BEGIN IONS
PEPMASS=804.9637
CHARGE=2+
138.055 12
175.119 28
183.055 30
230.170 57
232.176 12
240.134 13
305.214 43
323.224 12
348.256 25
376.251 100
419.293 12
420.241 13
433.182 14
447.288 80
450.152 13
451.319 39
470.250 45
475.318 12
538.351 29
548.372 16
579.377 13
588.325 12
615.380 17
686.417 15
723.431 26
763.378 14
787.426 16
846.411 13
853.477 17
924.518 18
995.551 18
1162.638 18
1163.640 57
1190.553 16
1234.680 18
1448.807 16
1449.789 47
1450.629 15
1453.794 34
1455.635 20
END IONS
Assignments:
451.319	y1 +K[TMTpro]
538.351	y2 +S
723.431	y4 +GQ
1162.638	y9
376.251	b1 +[TMTpro]-A
447.288	b2 +A
615.380	b4 +PA
686.417	b5 +A
348.256	a1
419.293	a2
240.134	int. APA
305.214	whole tag
Putative peptide: [TMTpro]-AAPAAAEGQSK[TMTpro] 0.99
Calculated mass: 1607.9128 Da
Precursor mass error: +0.0 ppm
Matched intensity: 41%
Backbone bonds with an ion: 7 of 10
Source protein: Cyclin-dependent kinase 10 (Cdk10, Q3UMM4)
Residues: 346-356
Taxon: Mus musculus
Neutral mass: 1607.913 Da

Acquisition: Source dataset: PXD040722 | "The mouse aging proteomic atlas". Species: Mus musculus. Recorded for this sample: strain: C57BL/6J; genotype: wild type; mixed in run: ages 6, 15, 24 and 30 months. Protease used: trypsin. Spectra from Orbitrap Fusion Lumos.